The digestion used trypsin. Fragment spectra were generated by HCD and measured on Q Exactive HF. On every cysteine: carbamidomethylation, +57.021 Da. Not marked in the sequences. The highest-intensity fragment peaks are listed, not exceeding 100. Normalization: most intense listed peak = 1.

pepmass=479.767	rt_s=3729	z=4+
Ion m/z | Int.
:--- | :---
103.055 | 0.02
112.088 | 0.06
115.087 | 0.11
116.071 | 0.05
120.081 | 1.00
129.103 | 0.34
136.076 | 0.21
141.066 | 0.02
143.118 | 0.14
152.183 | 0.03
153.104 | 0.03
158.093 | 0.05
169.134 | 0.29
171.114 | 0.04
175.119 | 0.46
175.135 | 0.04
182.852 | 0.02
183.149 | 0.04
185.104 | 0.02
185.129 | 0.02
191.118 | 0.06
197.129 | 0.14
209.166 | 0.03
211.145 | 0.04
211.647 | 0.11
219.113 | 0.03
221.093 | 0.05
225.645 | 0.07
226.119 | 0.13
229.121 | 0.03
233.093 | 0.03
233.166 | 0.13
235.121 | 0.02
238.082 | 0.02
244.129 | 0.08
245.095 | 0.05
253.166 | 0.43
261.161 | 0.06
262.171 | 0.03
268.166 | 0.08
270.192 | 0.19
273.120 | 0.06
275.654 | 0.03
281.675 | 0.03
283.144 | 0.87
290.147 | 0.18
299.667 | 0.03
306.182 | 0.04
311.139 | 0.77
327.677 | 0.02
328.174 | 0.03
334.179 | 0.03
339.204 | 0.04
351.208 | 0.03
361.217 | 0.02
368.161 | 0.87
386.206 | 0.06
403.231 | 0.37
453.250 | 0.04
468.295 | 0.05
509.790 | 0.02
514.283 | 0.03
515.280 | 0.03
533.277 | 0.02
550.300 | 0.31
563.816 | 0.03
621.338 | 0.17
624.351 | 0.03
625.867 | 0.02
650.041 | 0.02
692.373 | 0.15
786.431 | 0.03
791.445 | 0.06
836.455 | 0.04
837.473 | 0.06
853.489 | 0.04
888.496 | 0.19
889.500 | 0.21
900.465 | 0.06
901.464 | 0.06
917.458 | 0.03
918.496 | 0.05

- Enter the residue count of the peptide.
  The peptide has 17 residues.

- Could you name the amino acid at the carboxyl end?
  R, that is, arginine.

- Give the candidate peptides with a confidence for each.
  LRPM[Oxidation]TGLDKPVAAFLDR, confident, 99%

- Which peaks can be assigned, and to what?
  112.088 is imm R-NH3, 120.081 is imm F, 158.093 is y1-NH3, 175.119 is y1, 253.166 is b2-NH3, 268.166 is PVA internal, 270.192 is b2, 273.120 is y2-NH3, 275.654 is y4++, 290.147 is y2, 327.677 is b6-H2O++, 339.204 is PVAA internal, 386.206 is y3-NH3, 403.231 is y3, 514.283 is b4, 533.277 is y4-NH3, 550.300 is y4, 621.338 is y5, 692.373 is y6, 791.445 is y7, 888.496 is y8, 889.500 is y8 13C, 900.465 is b8, 901.464 is b8 13C

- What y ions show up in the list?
  y1, y2, y3, y4, y5, y6, y7 and y8.